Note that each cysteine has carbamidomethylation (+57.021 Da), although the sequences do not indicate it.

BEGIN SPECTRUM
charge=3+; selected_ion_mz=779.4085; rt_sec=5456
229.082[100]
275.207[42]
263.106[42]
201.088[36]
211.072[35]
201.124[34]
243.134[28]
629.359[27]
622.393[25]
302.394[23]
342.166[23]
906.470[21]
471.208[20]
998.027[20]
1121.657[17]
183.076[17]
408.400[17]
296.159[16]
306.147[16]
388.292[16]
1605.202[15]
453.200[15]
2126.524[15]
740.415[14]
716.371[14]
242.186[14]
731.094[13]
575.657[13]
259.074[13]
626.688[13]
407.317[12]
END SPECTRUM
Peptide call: [Acetyl]-ADLEM[Oxidation]QIENLKEELAYLKK
Posterior probability: 0.40
Precursor neutral mass: 2335.204 Da
Identified fragments:
  201.088 a2
  211.072 b2-H2O
  229.082 b2
  242.186 int LK
  243.134 int LE
  275.207 y2
  342.166 b3
  388.292 y3
  453.200 b4-H2O
  471.208 b4
  622.393 y5
  998.027 y16++
  1121.657 y9

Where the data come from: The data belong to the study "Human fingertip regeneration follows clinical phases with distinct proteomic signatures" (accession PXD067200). Taxon: Homo sapiens. Sample details: material: wound fluid; clinical group: fingertip amputation wound; treatment: silicone finger cap. Digest: trypsin. MS used: Q Exactive HF.